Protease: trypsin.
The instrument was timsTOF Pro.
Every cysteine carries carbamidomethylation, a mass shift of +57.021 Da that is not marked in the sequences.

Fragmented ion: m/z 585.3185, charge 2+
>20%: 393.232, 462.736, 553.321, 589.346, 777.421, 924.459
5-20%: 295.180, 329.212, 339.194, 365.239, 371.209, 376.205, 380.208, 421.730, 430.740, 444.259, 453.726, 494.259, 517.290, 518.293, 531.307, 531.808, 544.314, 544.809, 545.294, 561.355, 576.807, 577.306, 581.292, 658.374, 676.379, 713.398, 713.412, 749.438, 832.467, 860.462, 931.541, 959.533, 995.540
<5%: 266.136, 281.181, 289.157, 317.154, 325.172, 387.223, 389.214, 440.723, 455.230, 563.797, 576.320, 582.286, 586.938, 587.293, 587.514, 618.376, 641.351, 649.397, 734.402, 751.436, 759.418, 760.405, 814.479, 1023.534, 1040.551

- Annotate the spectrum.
  y4: 494.259
y5: 581.292
b3: 393.232
b5: 589.346
b5++: 295.180
b6: 676.379
b7: 777.421
b7++: 389.214
b8: 924.459
b8++: 462.736
b9: 1023.534
y3-CH4SO: 329.212
y5-CH4SO: 517.290
y7-CH4SO: 713.412
y7-H2O++: 380.208
y9-H2O: 995.540
b3-NH3: 376.205
b6-H2O: 658.374
b7-H2O: 759.418
b7-NH3: 760.405
b8-CH4SO: 860.462
b8-H2O++: 453.726
b9-CH4SO: 959.533
a3: 365.239
a5: 561.355
a7: 749.438
prec-CH4SO++: 553.321
prec-H2O++: 576.320
prec-NH3++: 576.807
prec-NH3++ iso1: 577.306

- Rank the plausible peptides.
  RVHPVSTM[+15.9949]VK (99%)